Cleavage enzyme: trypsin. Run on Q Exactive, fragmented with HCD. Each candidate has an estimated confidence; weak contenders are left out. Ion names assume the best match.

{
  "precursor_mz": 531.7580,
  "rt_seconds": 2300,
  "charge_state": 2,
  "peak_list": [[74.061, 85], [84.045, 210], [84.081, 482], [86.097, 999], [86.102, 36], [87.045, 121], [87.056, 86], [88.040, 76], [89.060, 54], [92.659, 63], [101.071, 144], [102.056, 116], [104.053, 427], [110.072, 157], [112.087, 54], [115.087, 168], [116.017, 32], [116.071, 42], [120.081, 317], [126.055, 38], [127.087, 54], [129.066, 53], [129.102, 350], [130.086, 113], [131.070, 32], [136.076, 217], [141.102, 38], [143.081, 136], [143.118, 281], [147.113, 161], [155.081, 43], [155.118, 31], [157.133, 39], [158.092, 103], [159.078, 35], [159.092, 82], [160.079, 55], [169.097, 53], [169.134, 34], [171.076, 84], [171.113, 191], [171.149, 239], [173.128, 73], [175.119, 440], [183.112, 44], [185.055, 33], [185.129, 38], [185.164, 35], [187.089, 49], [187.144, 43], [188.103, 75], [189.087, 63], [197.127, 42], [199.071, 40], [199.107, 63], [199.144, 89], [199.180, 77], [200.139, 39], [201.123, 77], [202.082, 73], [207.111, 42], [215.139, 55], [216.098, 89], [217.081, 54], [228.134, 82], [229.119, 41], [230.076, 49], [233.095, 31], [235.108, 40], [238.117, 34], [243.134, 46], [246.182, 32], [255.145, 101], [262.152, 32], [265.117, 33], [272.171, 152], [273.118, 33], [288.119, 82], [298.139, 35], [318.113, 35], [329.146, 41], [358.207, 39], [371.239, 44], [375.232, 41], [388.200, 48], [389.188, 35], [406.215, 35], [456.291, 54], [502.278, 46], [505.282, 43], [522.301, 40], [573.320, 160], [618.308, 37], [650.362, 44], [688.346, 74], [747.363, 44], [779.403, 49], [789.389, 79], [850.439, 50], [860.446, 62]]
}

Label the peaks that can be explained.
74.061 T immonium, 88.040 D immonium, 104.053 M immonium, 112.087 R-NH3 immonium, 115.087 a2, 143.081 b2, 158.092 y1-NH3, 175.119 y1, 255.145 y2-NH3, 272.171 y2, 371.239 y3, 502.278 y4, 573.320 y5, 688.346 y6, 789.389 y7

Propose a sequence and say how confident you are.
1) AAMTDAMVPR | 99%

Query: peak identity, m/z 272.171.
Peak m/z 272.171 -> y2: the last 2 residues (PR), charge 1+.

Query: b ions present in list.
b2.

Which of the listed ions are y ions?
y1, y2, y3, y4, y5, y6 and y7.